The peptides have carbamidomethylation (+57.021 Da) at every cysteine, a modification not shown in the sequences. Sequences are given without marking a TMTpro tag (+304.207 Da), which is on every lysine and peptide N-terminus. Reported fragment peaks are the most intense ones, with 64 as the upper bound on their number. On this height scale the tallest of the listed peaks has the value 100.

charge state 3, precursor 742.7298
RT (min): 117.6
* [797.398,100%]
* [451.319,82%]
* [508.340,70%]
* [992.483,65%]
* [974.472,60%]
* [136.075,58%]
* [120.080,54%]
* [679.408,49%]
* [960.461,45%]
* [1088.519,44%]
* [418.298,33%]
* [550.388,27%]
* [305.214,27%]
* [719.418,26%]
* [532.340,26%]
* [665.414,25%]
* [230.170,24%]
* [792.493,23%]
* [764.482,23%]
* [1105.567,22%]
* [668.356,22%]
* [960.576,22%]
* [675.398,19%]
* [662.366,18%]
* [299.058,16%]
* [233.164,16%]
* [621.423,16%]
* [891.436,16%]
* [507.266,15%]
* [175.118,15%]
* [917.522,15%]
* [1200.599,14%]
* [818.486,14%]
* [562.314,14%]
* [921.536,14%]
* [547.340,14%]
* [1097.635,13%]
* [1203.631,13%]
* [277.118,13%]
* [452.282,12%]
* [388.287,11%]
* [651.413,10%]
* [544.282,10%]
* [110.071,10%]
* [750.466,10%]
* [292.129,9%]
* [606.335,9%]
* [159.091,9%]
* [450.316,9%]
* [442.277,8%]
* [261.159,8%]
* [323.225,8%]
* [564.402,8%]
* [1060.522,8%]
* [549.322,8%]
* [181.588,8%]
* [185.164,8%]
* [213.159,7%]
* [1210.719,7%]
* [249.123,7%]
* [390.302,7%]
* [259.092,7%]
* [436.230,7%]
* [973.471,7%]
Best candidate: LNFIEENDEVLVAGFGR (99%)
Modifications: only the fixed ones
Chemical formula: C94[13C]7H157N23[15N]2O31
Calculated mass: 2225.1653 Da
Mass error: +1.0 ppm
Share of listed intensity explained: 24%
Cleavages seen: 11 of 16
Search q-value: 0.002
Precursor neutral mass: 2225.168 Da
Peptide ends: one end was not made by the enzyme
Order not shown by the fragments: E6-E9, G14-G16
Fragment assignments:
immonium F	120.080
y1	175.118
intact tag	305.214
a1	390.302
b1	418.298
y4	436.230
y5	507.266
b2	532.340
y6	606.335
a3	651.413
b3	679.408
y7	719.418
b4	792.493
y8	818.486
b5	921.536

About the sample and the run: Taxon: Mus musculus. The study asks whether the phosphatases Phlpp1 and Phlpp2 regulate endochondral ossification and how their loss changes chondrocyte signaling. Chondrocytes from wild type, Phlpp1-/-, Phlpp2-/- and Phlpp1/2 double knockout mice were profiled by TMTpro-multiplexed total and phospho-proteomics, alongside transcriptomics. Sample conditions: material: chondrocytes; extract: total protein (unenriched); fraction: 02. The proteins had been digested by trypsin. These spectra were measured on Orbitrap Fusion Lumos.